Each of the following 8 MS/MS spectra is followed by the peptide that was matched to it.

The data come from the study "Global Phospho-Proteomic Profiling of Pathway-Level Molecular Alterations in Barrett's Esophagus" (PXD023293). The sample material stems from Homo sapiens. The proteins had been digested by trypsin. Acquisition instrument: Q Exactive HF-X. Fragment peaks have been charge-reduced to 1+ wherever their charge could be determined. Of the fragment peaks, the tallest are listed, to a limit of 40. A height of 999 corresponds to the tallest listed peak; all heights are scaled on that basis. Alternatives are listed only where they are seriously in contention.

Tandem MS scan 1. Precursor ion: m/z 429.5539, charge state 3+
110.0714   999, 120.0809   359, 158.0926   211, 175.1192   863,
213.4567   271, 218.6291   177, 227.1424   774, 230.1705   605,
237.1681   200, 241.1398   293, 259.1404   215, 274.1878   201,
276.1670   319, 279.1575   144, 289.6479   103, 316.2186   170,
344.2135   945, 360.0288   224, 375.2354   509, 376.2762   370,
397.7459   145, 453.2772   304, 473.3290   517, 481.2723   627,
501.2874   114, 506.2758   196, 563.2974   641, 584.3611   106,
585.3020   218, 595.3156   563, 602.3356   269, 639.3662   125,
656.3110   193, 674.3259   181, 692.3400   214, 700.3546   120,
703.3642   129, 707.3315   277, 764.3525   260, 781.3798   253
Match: (+229.16)-NHNEGMVTR (prob. 99%)
Molecular formula: C49[13C]4H88N17[15N]O17S | Calculated monoisotopic mass: 1285.6400 Da | Mass error: -0.1 ppm | Bond coverage: 8 of 8 | Precursor neutral mass: 1285.640 Da
Interpreted peaks:
110.0714   999 <imm. H>, 120.0809   359 <unassigned>, 158.0926   211 <y(1)-NH3>, 175.1192   863 <y(1)>,
213.4567   271 <unassigned>, 218.6291   177 <unassigned>, 227.1424   774 <unassigned>, 230.1705   605 <cleaved tag>,
237.1681   200 <unassigned>, 241.1398   293 <b(2)++>, 259.1404   215 <y(2)-NH3>, 274.1878   201 <unassigned>,
276.1670   319 <y(2)>, 279.1575   144 <unassigned>, 289.6479   103 <b(3)-NH3++>, 316.2186   170 <a(1)>,
344.2135   945 <b(1)>, 360.0288   224 <unassigned>, 375.2354   509 <y(3)>, 376.2762   370 <unassigned>,
397.7459   145 <unassigned>, 453.2772   304 <a(2)>, 473.3290   517 <unassigned>, 481.2723   627 <b(2)>,
501.2874   114 <unassigned>, 506.2758   196 <y(4)>, 563.2974   641 <y(5)>, 584.3611   106 <unassigned>,
585.3020   218 <unassigned>, 595.3156   563 <b(3)>, 602.3356   269 <unassigned>, 639.3662   125 <unassigned>,
656.3110   193 <unassigned>, 674.3259   181 <y(6)-H2O>, 692.3400   214 <y(6)>, 700.3546   120 <unassigned>,
703.3642   129 <unassigned>, 707.3315   277 <b(4)-NH3>, 764.3525   260 <b(5)-NH3>, 781.3798   253 <b(5)>

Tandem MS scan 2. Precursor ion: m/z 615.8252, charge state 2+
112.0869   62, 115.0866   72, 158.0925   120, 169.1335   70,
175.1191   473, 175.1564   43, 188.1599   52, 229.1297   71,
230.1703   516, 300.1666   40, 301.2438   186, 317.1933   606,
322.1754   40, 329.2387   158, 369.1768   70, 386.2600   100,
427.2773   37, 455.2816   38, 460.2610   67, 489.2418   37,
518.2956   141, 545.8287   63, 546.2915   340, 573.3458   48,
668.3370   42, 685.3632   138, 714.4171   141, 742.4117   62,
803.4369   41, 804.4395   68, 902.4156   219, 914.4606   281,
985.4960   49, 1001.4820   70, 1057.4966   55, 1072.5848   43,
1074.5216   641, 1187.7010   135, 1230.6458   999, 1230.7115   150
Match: (+229.16)-VGC(+57.02)PVGDAAR (prob. 99%)
Molecular formula: C48[13C]4H88N15[15N]O16S | Calculated monoisotopic mass: 1229.6389 Da | Mass error: -2.5 ppm | Bond coverage: 7 of 9 | Precursor neutral mass: 1229.636 Da
Interpreted peaks:
112.0869   62 <imm. R-NH3>, 115.0866   72 <unassigned>, 158.0925   120 <y(1)-NH3>, 169.1335   70 <unassigned>,
175.1191   473 <y(1)>, 175.1564   43 <unassigned>, 188.1599   52 <unassigned>, 229.1297   71 <y(2)-NH3>,
230.1703   516 <cleaved tag>, 300.1666   40 <y(3)-NH3>, 301.2438   186 <a(1)>, 317.1933   606 <y(3)>,
322.1754   40 <unassigned>, 329.2387   158 <b(1)>, 369.1768   70 <internal-PVGD>, 386.2600   100 <b(2)>,
427.2773   37 <unassigned>, 455.2816   38 <unassigned>, 460.2610   67 <unassigned>, 489.2418   37 <y(5)>,
518.2956   141 <a(3)>, 545.8287   63 <unassigned>, 546.2915   340 <b(3)>, 573.3458   48 <unassigned>,
668.3370   42 <y(7)-NH3>, 685.3632   138 <y(7)>, 714.4171   141 <a(5)>, 742.4117   62 <b(5)>,
803.4369   41 <unassigned>, 804.4395   68 <unassigned>, 902.4156   219 <y(9)>, 914.4606   281 <b(7)>,
985.4960   49 <b(8)>, 1001.4820   70 <unassigned>, 1057.4966   55 <unassigned>, 1072.5848   43 <unassigned>,
1074.5216   641 <unassigned>, 1187.7010   135 <unassigned>, 1230.6458   999 <precursor>, 1230.7115   150 <unassigned>

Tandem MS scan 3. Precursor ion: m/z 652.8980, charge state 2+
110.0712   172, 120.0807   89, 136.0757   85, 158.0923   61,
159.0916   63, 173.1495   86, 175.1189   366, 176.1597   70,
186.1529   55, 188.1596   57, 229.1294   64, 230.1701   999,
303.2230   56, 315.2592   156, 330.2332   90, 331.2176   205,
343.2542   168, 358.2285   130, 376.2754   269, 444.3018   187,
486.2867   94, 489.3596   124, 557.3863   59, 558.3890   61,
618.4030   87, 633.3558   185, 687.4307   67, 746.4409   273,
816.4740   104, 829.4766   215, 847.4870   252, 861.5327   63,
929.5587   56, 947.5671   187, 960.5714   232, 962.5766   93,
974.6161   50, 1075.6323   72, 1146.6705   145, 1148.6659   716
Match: (+229.16)-QGAFITLVAR (prob. 99%)
Molecular formula: C57[13C]4H102N15[15N]O15 | Calculated monoisotopic mass: 1303.7815 Da | Mass error: -0.0 ppm | Bond coverage: 7 of 9 | Precursor neutral mass: 1303.781 Da
Interpreted peaks:
110.0712   172 <unassigned>, 120.0807   89 <imm. F>, 136.0757   85 <unassigned>, 158.0923   61 <y(1)-NH3>,
159.0916   63 <unassigned>, 173.1495   86 <unassigned>, 175.1189   366 <y(1)>, 176.1597   70 <unassigned>,
186.1529   55 <unassigned>, 188.1596   57 <unassigned>, 229.1294   64 <y(2)-NH3>, 230.1701   999 <cleaved tag>,
303.2230   56 <unassigned>, 315.2592   156 <unassigned>, 330.2332   90 <a(1)>, 331.2176   205 <unassigned>,
343.2542   168 <unassigned>, 358.2285   130 <b(1)>, 376.2754   269 <unassigned>, 444.3018   187 <unassigned>,
486.2867   94 <b(3)>, 489.3596   124 <unassigned>, 557.3863   59 <unassigned>, 558.3890   61 <unassigned>,
618.4030   87 <unassigned>, 633.3558   185 <b(4)>, 687.4307   67 <unassigned>, 746.4409   273 <b(5)>,
816.4740   104 <unassigned>, 829.4766   215 <b(6)-H2O>, 847.4870   252 <b(6)>, 861.5327   63 <unassigned>,
929.5587   56 <y(9)-H2O>, 947.5671   187 <y(9)>, 960.5714   232 <b(7)>, 962.5766   93 <unassigned>,
974.6161   50 <unassigned>, 1075.6323   72 <unassigned>, 1146.6705   145 <unassigned>, 1148.6659   716 <unassigned>

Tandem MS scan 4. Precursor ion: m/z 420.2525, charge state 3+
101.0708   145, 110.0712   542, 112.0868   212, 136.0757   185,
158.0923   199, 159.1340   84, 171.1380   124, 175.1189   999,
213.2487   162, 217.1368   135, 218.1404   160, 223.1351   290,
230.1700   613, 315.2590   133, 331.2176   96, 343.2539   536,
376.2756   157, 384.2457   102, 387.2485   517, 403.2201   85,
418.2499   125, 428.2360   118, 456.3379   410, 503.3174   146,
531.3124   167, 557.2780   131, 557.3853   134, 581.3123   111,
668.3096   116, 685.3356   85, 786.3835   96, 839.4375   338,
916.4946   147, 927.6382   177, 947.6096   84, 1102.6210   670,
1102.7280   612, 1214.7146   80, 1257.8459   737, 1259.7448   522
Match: (+229.16)-LLTQENRR (prob. 99%)
Molecular formula: C50[13C]4H96N17[15N]O16 | Calculated monoisotopic mass: 1257.7356 Da | Mass error: +0.0 ppm | Bond coverage: 6 of 7 | Precursor neutral mass: 1257.736 Da
Interpreted peaks:
101.0708   145 <imm. Q>, 110.0712   542 <unassigned>, 112.0868   212 <imm. R-NH3>, 136.0757   185 <unassigned>,
158.0923   199 <y(1)-NH3>, 159.1340   84 <unassigned>, 171.1380   124 <unassigned>, 175.1189   999 <y(1)>,
213.2487   162 <unassigned>, 217.1368   135 <unassigned>, 218.1404   160 <unassigned>, 223.1351   290 <y(3)++>,
230.1700   613 <cleaved tag>, 315.2590   133 <a(1)>, 331.2176   96 <y(2)>, 343.2539   536 <b(1)>,
376.2756   157 <unassigned>, 384.2457   102 <unassigned>, 387.2485   517 <unassigned>, 403.2201   85 <unassigned>,
418.2499   125 <unassigned>, 428.2360   118 <y(3)-NH3>, 456.3379   410 <b(2)>, 503.3174   146 <unassigned>,
531.3124   167 <unassigned>, 557.2780   131 <y(4)-NH3>, 557.3853   134 <b(3)>, 581.3123   111 <unassigned>,
668.3096   116 <unassigned>, 685.3356   85 <y(5)-NH3>, 786.3835   96 <y(6)-NH3>, 839.4375   338 <unassigned>,
916.4946   147 <y(7)>, 927.6382   177 <unassigned>, 947.6096   84 <unassigned>, 1102.6210   670 <unassigned>,
1102.7280   612 <unassigned>, 1214.7146   80 <unassigned>, 1257.8459   737 <unassigned>, 1259.7448   522 <unassigned>

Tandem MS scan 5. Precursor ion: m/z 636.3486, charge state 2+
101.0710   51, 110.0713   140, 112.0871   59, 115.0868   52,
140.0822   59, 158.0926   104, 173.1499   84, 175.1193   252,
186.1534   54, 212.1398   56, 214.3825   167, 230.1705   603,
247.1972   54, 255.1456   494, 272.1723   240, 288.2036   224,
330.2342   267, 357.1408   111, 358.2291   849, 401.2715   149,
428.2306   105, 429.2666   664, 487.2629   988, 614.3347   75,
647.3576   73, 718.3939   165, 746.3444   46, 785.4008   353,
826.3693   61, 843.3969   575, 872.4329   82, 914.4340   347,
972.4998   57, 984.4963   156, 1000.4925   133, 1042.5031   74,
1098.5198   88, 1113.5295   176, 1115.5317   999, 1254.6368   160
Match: (+229.16)-SQTTAHELR (prob. 90%)
Molecular formula: C50[13C]4H91N16[15N]O18 | Calculated monoisotopic mass: 1270.6833 Da | Mass error: -0.5 ppm | Bond coverage: 5 of 8 | Precursor neutral mass: 1270.683 Da
Interpreted peaks:
101.0710   51 <imm. Q>, 110.0713   140 <imm. H>, 112.0871   59 <imm. R-NH3>, 115.0868   52 <unassigned>,
140.0822   59 <unassigned>, 158.0926   104 <y(1)-NH3>, 173.1499   84 <unassigned>, 175.1193   252 <y(1)>,
186.1534   54 <unassigned>, 212.1398   56 <unassigned>, 214.3825   167 <unassigned>, 230.1705   603 <cleaved tag>,
247.1972   54 <unassigned>, 255.1456   494 <unassigned>, 272.1723   240 <unassigned>, 288.2036   224 <y(2)>,
330.2342   267 <unassigned>, 357.1408   111 <unassigned>, 358.2291   849 <unassigned>, 401.2715   149 <unassigned>,
428.2306   105 <b(6)++>, 429.2666   664 <unassigned>, 487.2629   988 <unassigned>, 614.3347   75 <unassigned>,
647.3576   73 <b(4)>, 718.3939   165 <b(5)>, 746.3444   46 <unassigned>, 785.4008   353 <unassigned>,
826.3693   61 <unassigned>, 843.3969   575 <unassigned>, 872.4329   82 <unassigned>, 914.4340   347 <unassigned>,
972.4998   57 <unassigned>, 984.4963   156 <b(7)>, 1000.4925   133 <unassigned>, 1042.5031   74 <unassigned>,
1098.5198   88 <unassigned>, 1113.5295   176 <unassigned>, 1115.5317   999 <unassigned>, 1254.6368   160 <unassigned>

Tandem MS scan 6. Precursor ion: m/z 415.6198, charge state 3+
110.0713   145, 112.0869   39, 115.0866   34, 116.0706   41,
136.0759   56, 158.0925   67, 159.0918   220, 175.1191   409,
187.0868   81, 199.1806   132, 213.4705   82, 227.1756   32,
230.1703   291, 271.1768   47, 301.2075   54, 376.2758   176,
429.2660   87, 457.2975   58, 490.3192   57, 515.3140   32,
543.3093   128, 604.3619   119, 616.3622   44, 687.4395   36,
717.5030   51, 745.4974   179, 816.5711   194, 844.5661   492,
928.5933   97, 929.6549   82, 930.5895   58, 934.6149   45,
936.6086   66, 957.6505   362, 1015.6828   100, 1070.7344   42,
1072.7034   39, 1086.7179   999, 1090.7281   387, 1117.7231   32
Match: (+229.16)-SK(+229.16)AVLLR (prob. 95%)
Molecular formula: C51[13C]8H107N13[15N]2O13 | Calculated monoisotopic mass: 1243.8382 Da | Mass error: -0.5 ppm | Bond coverage: 4 of 6 | Precursor neutral mass: 1243.838 Da
Interpreted peaks:
110.0713   145 <unassigned>, 112.0869   39 <imm. R-NH3>, 115.0866   34 <unassigned>, 116.0706   41 <unassigned>,
136.0759   56 <unassigned>, 158.0925   67 <y(1)-NH3>, 159.0918   220 <unassigned>, 175.1191   409 <y(1)>,
187.0868   81 <unassigned>, 199.1806   132 <unassigned>, 213.4705   82 <unassigned>, 227.1756   32 <unassigned>,
230.1703   291 <cleaved tag>, 271.1768   47 <y(2)-NH3>, 301.2075   54 <unassigned>, 376.2758   176 <unassigned>,
429.2660   87 <unassigned>, 457.2975   58 <unassigned>, 490.3192   57 <unassigned>, 515.3140   32 <unassigned>,
543.3093   128 <unassigned>, 604.3619   119 <unassigned>, 616.3622   44 <unassigned>, 687.4395   36 <unassigned>,
717.5030   51 <a(3)>, 745.4974   179 <b(3)>, 816.5711   194 <a(4)>, 844.5661   492 <b(4)>,
928.5933   97 <unassigned>, 929.6549   82 <a(5)>, 930.5895   58 <unassigned>, 934.6149   45 <unassigned>,
936.6086   66 <unassigned>, 957.6505   362 <b(5)>, 1015.6828   100 <unassigned>, 1070.7344   42 <b(6)>,
1072.7034   39 <unassigned>, 1086.7179   999 <unassigned>, 1090.7281   387 <unassigned>, 1117.7231   32 <unassigned>

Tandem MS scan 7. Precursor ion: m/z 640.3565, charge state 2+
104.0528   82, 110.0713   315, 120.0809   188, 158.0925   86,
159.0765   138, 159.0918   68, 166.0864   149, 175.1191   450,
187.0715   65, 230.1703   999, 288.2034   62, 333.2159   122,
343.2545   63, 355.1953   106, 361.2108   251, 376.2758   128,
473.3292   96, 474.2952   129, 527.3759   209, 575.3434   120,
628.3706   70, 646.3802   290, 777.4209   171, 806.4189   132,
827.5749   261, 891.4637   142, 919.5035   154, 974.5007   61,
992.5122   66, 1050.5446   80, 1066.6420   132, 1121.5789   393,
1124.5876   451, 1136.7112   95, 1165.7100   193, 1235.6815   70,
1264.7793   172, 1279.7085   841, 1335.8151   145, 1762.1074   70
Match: (+229.16)-MITAMNTIR (prob. 99%)
Molecular formula: C51[13C]4H99N14[15N]O15S2 | Calculated monoisotopic mass: 1278.6991 Da | Mass error: -0.5 ppm | Bond coverage: 8 of 8 | Precursor neutral mass: 1278.698 Da
Interpreted peaks:
104.0528   82 <imm. M>, 110.0713   315 <unassigned>, 120.0809   188 <unassigned>, 158.0925   86 <y(1)-NH3>,
159.0765   138 <unassigned>, 159.0918   68 <unassigned>, 166.0864   149 <unassigned>, 175.1191   450 <y(1)>,
187.0715   65 <unassigned>, 230.1703   999 <cleaved tag>, 288.2034   62 <y(2)>, 333.2159   122 <a(1)>,
343.2545   63 <unassigned>, 355.1953   106 <unassigned>, 361.2108   251 <b(1)>, 376.2758   128 <unassigned>,
473.3292   96 <unassigned>, 474.2952   129 <b(2)>, 527.3759   209 <unassigned>, 575.3434   120 <b(3)>,
628.3706   70 <b(4)-H2O>, 646.3802   290 <b(4)>, 777.4209   171 <b(5)>, 806.4189   132 <y(7)>,
827.5749   261 <unassigned>, 891.4637   142 <b(6)>, 919.5035   154 <y(8)>, 974.5007   61 <b(7)-H2O>,
992.5122   66 <b(7)>, 1050.5446   80 <unassigned>, 1066.6420   132 <unassigned>, 1121.5789   393 <unassigned>,
1124.5876   451 <unassigned>, 1136.7112   95 <unassigned>, 1165.7100   193 <unassigned>, 1235.6815   70 <unassigned>,
1264.7793   172 <unassigned>, 1279.7085   841 <precursor>, 1335.8151   145 <unassigned>, 1762.1074   70 <unassigned>

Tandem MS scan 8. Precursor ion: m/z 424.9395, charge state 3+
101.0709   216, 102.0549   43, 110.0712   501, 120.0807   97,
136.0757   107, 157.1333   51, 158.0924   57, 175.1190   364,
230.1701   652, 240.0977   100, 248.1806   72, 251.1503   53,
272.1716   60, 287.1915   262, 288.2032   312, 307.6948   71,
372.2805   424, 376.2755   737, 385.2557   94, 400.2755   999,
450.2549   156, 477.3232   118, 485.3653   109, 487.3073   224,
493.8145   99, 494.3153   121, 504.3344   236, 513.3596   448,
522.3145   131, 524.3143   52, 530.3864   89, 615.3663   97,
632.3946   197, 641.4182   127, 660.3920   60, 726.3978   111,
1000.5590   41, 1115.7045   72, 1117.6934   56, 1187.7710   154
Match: (+229.16)-GIIQQQK(+229.16) (prob. 99%)
Molecular formula: C51[13C]8H103N13[15N]2O15 | Calculated monoisotopic mass: 1271.7967 Da | Mass error: -0.0 ppm | Bond coverage: 6 of 6 | Precursor neutral mass: 1271.797 Da
Interpreted peaks:
101.0709   216 <imm. Q>, 102.0549   43 <unassigned>, 110.0712   501 <unassigned>, 120.0807   97 <unassigned>,
136.0757   107 <unassigned>, 157.1333   51 <unassigned>, 158.0924   57 <unassigned>, 175.1190   364 <unassigned>,
230.1701   652 <cleaved tag>, 240.0977   100 <unassigned>, 248.1806   72 <unassigned>, 251.1503   53 <unassigned>,
272.1716   60 <unassigned>, 287.1915   262 <b(1)>, 288.2032   312 <unassigned>, 307.6948   71 <unassigned>,
372.2805   424 <a(2)>, 376.2755   737 <y(1)>, 385.2557   94 <unassigned>, 400.2755   999 <b(2)>,
450.2549   156 <unassigned>, 477.3232   118 <unassigned>, 485.3653   109 <a(3)>, 487.3073   224 <y(2)-NH3>,
493.8145   99 <y(6)++>, 494.3153   121 <y(6)++ iso1>, 504.3344   236 <y(2)>, 513.3596   448 <b(3)>,
522.3145   131 <unassigned>, 524.3143   52 <unassigned>, 530.3864   89 <unassigned>, 615.3663   97 <y(3)-NH3>,
632.3946   197 <y(3)>, 641.4182   127 <b(4)>, 660.3920   60 <unassigned>, 726.3978   111 <unassigned>,
1000.5590   41 <unassigned>, 1115.7045   72 <unassigned>, 1117.6934   56 <unassigned>, 1187.7710   154 <unassigned>